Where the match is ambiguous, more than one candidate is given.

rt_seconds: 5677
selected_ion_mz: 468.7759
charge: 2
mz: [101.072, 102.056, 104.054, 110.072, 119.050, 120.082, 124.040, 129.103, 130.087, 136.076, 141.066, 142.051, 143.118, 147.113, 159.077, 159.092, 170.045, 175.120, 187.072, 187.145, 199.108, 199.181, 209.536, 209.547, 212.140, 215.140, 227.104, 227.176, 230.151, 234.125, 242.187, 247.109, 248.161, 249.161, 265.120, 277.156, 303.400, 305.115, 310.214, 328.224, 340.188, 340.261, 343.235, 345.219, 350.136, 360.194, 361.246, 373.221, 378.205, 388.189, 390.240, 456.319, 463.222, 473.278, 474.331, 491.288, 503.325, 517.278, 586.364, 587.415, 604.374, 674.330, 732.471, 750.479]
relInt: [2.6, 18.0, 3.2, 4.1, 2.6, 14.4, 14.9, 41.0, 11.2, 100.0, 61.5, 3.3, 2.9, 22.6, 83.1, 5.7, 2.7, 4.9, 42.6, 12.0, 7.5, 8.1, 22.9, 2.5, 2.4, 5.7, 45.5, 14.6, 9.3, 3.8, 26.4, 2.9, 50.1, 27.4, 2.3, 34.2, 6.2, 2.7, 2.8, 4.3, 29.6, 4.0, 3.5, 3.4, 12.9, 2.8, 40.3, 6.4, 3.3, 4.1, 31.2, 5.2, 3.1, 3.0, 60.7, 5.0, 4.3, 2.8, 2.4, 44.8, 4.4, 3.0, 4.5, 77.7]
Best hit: GEYLLLTK, secure
Modifications: none
Chemical formula: C44H73N9O13
Error: +4.8 ppm
Share of listed intensity explained: 71%
Labelled peaks:
y1	147.113
y2	248.161
y3	361.246
y4	474.331
y5	587.415
y6	750.479
b2	187.072
b3	350.136
b4	463.222
y1-H2O	129.103
y1-NH3	130.087
y2-H2O	230.151
y3-H2O	343.235
y4-H2O	456.319
y6-H2O	732.471
a2	159.077
int LT-CO	187.145
int LL-CO	199.181
int LT	215.140
int LL	227.176
int YL-CO	249.161
int YL	277.156
int LLT-H2O	310.214
int LLT	328.224
int LLL	340.261
int YLL	390.240
int YLLL	503.325
Imm-E	102.056
Imm-Y	136.076

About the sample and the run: Origin (species): Drosophila melanogaster. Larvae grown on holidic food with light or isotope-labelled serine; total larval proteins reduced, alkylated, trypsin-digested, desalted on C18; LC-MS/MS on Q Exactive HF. Protein cleavage by trypsin. Precursor fragmentation: HCD.